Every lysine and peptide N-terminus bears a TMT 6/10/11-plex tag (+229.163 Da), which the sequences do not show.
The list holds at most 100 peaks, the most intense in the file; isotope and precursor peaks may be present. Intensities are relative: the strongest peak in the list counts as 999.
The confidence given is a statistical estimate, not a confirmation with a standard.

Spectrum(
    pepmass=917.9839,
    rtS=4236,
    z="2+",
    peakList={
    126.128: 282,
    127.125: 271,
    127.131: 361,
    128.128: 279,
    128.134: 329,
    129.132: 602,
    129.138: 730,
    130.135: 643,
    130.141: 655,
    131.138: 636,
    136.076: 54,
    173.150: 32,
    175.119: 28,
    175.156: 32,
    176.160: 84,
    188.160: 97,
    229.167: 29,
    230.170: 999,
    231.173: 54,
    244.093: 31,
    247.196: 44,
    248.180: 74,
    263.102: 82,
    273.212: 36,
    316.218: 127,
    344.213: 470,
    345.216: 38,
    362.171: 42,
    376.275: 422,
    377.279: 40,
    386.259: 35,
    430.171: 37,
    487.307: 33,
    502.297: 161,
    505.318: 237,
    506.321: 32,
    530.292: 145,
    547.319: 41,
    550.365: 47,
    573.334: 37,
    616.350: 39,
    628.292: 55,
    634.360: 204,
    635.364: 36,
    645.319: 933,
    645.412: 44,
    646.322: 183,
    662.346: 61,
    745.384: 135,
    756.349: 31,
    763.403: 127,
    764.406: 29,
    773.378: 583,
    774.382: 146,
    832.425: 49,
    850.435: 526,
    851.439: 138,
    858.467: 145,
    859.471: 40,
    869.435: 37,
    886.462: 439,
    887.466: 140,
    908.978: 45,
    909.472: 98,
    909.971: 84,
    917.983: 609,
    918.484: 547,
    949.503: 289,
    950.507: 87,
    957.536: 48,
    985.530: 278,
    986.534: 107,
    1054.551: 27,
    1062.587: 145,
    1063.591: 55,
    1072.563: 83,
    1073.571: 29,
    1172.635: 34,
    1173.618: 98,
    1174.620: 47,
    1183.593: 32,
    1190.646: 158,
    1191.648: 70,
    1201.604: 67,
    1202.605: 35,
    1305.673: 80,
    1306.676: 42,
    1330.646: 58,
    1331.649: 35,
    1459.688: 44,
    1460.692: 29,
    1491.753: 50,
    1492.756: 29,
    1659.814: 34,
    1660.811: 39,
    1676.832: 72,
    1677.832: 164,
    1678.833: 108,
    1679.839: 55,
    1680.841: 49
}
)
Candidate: NWDQLVSEEEK
Assignment confidence: 0.99
Molecular formula: C75[13C]8H129N17[15N]2O27; Mass error: +1.0 ppm; Intensity explained: 91%; Bond coverage: 10 of 10; Observed mass: 1833.953 Da; Residues whose order the peaks leave open: none
Peak assignments: 126.128 reporter ion, 127.125 reporter ion, 127.131 reporter ion, 128.128 reporter ion, 128.134 reporter ion, 129.132 reporter ion, 129.138 reporter ion, 130.135 reporter ion, 130.141 reporter ion, 131.138 reporter ion, 230.170 tag ion, 231.173 tag ion iso1, 244.093 internal DQ, 316.218 a(1), 344.213 b(1), 345.216 b(1) iso1, 376.275 y(1), 377.279 y(1) iso1, 430.171 internal WDQ, 487.307 y(2)-H2O, 502.297 a(2), 505.318 y(2), 506.321 y(2) iso1, 530.292 b(2), 616.350 y(3)-H2O, 628.292 b(3)-NH3, 634.360 y(3), 635.364 y(3) iso1, 645.319 b(3), 646.322 b(3) iso1, 745.384 a(4), 756.349 b(4)-NH3, 763.403 y(4), 764.406 y(4) iso1, 773.378 b(4), 774.382 b(4) iso1, 832.425 y(5)-H2O, 850.435 y(5), 851.439 y(5) iso1, 858.467 a(5), 859.471 a(5) iso1, 869.435 b(5)-NH3, 886.462 b(5), 887.466 b(5) iso1, 908.978 parent-H2O^2, 909.472 parent-NH3^2, 909.971 parent-NH3^2 iso1, 917.983 parent^2, 918.484 parent^2 iso1, 949.503 y(6), 950.507 y(6) iso1, 957.536 a(6), 985.530 b(6), 986.534 b(6) iso1, 1054.551 b(7)-H2O, 1062.587 y(7), 1063.591 y(7) iso1, 1072.563 b(7), 1073.571 b(7) iso1, 1172.635 y(8)-H2O, 1173.618 y(8)-NH3, 1174.620 y(8)-NH3 iso1, 1183.593 b(8)-H2O, 1190.646 y(8), 1191.648 y(8) iso1, 1201.604 b(8), 1202.605 b(8) iso1, 1305.673 y(9), 1306.676 y(9) iso1, 1330.646 b(9), 1331.649 b(9) iso1, 1459.688 b(10), 1460.692 b(10) iso1, 1491.753 y(10), 1492.756 y(10) iso1

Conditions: Origin (species): Drosophila melanogaster. Conditions of this sample: run type: fraction series; strain: w1118; material: thorax (skeletal muscle), male; mixed conditions: age 1 week and 8 weeks; fraction: 11. Enzyme used for proteolysis: trypsin. Recorded with HCD fragmentation (instrument: Orbitrap Fusion).